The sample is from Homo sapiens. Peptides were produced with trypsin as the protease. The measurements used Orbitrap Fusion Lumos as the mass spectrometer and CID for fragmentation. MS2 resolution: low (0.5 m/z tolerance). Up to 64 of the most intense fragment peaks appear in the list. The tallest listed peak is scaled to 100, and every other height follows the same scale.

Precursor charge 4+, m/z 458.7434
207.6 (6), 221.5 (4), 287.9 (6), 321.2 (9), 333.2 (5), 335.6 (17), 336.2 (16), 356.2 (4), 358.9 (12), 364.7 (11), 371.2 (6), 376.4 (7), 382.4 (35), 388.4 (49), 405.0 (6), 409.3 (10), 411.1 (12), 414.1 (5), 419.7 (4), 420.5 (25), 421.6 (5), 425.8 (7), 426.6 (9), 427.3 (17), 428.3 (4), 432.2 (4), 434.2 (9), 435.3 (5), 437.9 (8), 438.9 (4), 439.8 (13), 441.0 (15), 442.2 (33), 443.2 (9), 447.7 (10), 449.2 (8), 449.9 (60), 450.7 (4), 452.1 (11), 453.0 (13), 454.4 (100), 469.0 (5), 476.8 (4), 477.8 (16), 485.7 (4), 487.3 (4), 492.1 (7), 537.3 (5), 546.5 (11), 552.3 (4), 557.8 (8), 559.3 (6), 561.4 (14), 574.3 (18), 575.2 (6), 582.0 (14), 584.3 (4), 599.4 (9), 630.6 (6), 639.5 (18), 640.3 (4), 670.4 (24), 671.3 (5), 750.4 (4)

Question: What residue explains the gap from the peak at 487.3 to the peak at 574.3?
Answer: A residue mass of 87.0, that of serine (S), matches the observed gap of 87.0.

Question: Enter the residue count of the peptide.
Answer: 14 amino acid residues.

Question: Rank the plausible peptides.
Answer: (tmtpro)-HLDAHTAAHSQSPR
Probability correct: 99%

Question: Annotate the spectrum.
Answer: b3++ = 335.6 | y10+++ = 364.7 | y11+++ = 388.4 | y8++ = 427.3 | b5++ = 439.8 | b1 = 442.2 | b1 isotope = 443.2 | precursor-H2O++++ = 454.4 | y9++ = 477.8 | y4 = 487.3 | y10++ = 546.5 | b8++ = 561.4 | y5 = 574.3 | y5 isotope = 575.2 | y11++ = 582.0 | y12++ = 639.5 | b3 = 670.4 | b3 isotope = 671.3

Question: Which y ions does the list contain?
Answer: y4, y5, y8, y9, y10, y11 and y12.

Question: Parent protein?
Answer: Isoform 8 of SUN domain-containing protein 1 (SUN1, O94901-9), residues 322 to 335.

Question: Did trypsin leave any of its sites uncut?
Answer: No site was missed.

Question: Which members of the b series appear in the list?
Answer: b1, b3, b5 and b8.